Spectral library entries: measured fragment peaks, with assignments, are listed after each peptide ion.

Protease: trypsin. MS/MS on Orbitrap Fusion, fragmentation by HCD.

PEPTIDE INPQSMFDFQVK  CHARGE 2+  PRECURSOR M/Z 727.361
129.1022(90) "y1-H2O+";
130.0863(68) "y1-NH3+";
134.3312(23);
141.0927(22);
146.6482(25);
147.0098(30);
147.1128(87) "y1+";
149.0131(27);
173.4218(203);
173.4312(271);
183.1131(103);
198.1236(129) "int(PQ-CO)";
200.1395(52) "a2+";
200.2203(29);
201.1229(40);
202.0777(203);
211.1077(98) "b2-NH3+";
226.1189(526) "int(PQ)";
228.1344(201) "b2+";
246.1811(101) "y2+";
263.1025(55) "int(FD)";
276.1345(90) "int(FQ)";
295.1400(51) "int(PQS-H2O)";
304.1497(35);
306.1101(35);
311.5946(32);
313.1516(210) "int(PQS)";
324.3473(34);
332.5240(32);
356.2293(45) "y3-H2O+";
357.2141(51) "y3-NH3+";
374.2394(79) "y3+";
394.1421(33) "int(MFD)";
426.1819(53);
435.7506(31);
444.1899(58) "int(PQSM)";
481.1766(49) "int(SMFD)";
521.3085(377) "y4+";
538.2293(51) "int(FDFQ)";
556.2670(100) "y9-H2O++";
558.2371(35);
592.2092(67);
604.1459(34);
604.7935(109) "y10-H2O++";
605.2880(256) "y10-NH3++";
613.7978(329) "y10++";
628.2472(44);
636.3359(174) "y5+";
637.2946(41);
689.2546(43);
706.2880(134) "int(PQSMFD)";
783.4037(326) "y6+";
853.3593(46);
855.3686(50);
914.4446(204) "y7+";
981.4156(70);
1001.4761(999) "y8+";
1080.4844(43) "b9+";
1111.5265(45) "y9-H2O+";
1112.5061(146) "y9-NH3+";
1129.5370(125) "y9+";
1226.5853(375) "y10+"
Estimated probability: 99%